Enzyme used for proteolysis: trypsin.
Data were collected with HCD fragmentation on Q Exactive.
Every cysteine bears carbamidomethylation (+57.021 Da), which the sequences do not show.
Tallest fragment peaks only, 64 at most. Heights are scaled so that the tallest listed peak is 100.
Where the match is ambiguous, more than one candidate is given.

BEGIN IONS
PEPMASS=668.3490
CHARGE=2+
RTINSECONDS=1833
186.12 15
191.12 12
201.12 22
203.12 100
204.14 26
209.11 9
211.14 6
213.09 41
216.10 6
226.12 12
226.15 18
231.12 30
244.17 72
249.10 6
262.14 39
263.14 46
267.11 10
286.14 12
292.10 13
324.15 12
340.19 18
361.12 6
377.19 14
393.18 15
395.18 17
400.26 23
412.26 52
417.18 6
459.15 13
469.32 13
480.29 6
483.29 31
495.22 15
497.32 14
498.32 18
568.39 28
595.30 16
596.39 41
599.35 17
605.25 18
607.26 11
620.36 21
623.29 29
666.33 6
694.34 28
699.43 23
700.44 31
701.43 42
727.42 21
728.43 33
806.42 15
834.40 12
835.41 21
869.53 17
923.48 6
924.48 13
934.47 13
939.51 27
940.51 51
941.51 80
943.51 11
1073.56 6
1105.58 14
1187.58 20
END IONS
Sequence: MVADLWHAPAPK
P(correct): 99%
Elemental formula: C62H94N16O15S
Monoisotopic mass: 1334.6805 Da
Precursor mass error: +2.2 ppm
Share of listed intensity explained: 29%
Bonds covered: 8 of 11
Order not fixed by the main ion series: M1-V2, A3-D4, P9-A10
Peak annotations:
a2	203.12
y2-H2O	226.15
b2	231.12
y2	244.17
internal VAD	286.14
internal HAPA	377.19
internal WHA	395.18
y4	412.26
b4	417.18
y5	483.29
b11 2+	595.30
y6	620.36
y7	806.42
y10	1105.58